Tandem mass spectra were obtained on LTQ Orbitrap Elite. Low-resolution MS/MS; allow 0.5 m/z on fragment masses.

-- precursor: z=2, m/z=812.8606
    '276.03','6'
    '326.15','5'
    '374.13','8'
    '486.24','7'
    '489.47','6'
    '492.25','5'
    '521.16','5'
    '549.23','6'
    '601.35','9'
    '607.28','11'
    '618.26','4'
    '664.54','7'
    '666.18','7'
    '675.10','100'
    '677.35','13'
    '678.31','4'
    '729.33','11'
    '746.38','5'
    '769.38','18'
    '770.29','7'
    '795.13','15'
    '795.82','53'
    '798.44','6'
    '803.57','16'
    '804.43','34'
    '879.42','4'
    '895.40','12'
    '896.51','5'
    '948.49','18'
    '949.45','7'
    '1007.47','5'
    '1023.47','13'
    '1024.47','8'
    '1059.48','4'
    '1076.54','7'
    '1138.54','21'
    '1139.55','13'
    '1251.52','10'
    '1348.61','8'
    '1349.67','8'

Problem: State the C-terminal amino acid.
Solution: Arginine [R].

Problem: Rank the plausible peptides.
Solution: (-nh3)-QSVNHQMAQEDAQR (confident, 99%)

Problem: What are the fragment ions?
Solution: y3+ (374.13), y4+ (489.47), y5+ (618.26), y6+ (746.38), y8+ (948.49), y9+ (1076.54), y10++ (607.28), y11++ (664.54), b5+ (549.23), b6+ (677.35), b8+ (879.42), b9+ (1007.47), b11+ (1251.52), y5-NH3+ (601.35), y6-NH3+ (729.33), y9-NH3+ (1059.48), a5+ (521.16), b6+ 13C (678.31), y8+ 13C (949.45)

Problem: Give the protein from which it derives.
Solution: Annexin A7 (Anxa7, Q07076), residues 310 to 323.

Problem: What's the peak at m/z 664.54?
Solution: m/z 664.54, ion y11++, the last 11 residues (NHQMAQEDAQR), charge 2+.

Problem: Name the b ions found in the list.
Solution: b5, b6, b8, b9 and b11.

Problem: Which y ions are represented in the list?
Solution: y3, y4, y5, y6, y8, y9, y10 and y11.